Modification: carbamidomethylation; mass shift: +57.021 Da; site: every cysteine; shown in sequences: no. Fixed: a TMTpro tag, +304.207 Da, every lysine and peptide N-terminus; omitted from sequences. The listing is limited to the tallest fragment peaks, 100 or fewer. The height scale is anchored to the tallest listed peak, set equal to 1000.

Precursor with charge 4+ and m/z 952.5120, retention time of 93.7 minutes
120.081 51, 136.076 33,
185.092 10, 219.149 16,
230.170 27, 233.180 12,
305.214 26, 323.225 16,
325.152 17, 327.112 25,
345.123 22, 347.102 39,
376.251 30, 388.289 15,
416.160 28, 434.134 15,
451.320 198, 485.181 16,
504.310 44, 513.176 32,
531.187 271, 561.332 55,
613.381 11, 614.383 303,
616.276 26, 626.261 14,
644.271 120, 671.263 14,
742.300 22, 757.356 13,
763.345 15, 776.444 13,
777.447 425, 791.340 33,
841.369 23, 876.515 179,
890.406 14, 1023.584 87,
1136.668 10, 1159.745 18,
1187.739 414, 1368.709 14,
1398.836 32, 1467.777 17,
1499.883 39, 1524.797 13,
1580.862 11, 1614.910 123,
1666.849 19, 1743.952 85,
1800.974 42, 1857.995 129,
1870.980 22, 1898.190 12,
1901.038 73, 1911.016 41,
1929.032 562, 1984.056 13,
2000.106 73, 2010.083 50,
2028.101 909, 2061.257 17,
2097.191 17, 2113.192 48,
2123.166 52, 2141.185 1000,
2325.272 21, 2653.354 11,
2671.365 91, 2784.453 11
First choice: AQGPPKPNTDEGGAVLPSCADLFVYYK, probability 0.99
Modifications: only the fixed ones
Molecular formula: C154[13C]21H271N35[15N]6O50S
Calculated mass: 3806.0171 Da
Mass error: +0.5 ppm
Matched intensity: 92%
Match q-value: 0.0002
Measured neutral mass: 3806.019 Da
Order not fixed by the main ion series: P4-K6, P7-N8, P17-S18, C19-D21
Assignments:
120.081 → imm(F)
136.076 → imm(Y)
185.092 → PS internal
305.214 → cleaved tag
327.112 → PSC-H2O internal
345.123 → PSC internal
347.102 → CAD internal
376.251 → b1
416.160 → PSCA internal
434.134 → SCAD internal
451.320 → y1
504.310 → b2
531.187 → PSCAD internal
561.332 → b3
614.383 → y2
644.271 → PSCADL internal
777.447 → y3
876.515 → y4
1023.584 → y5
1136.668 → y6
1159.745 → a6
1187.739 → b6
1398.836 → b8
1499.883 → b9
1614.910 → b10
1666.849 → y11
1743.952 → b11
1800.974 → b12
1857.995 → b13
1901.038 → a14
1911.016 → b14-H2O
1929.032 → b14
2000.106 → a15
2010.083 → b15-H2O
2028.101 → b15
2113.192 → a16
2123.166 → b16-H2O
2141.185 → b16
2325.272 → b18
2653.354 → b21-H2O
2671.365 → b21
2784.453 → b22

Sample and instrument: Origin (species): Rattus norvegicus. The sample: material: hippocampus; time: young adult (8 weeks old at start); tmt mix: ethanol gavage and water gavage rats; fraction: 7. The enzyme used for digestion was trypsin. MS instrument: Q Exactive HF.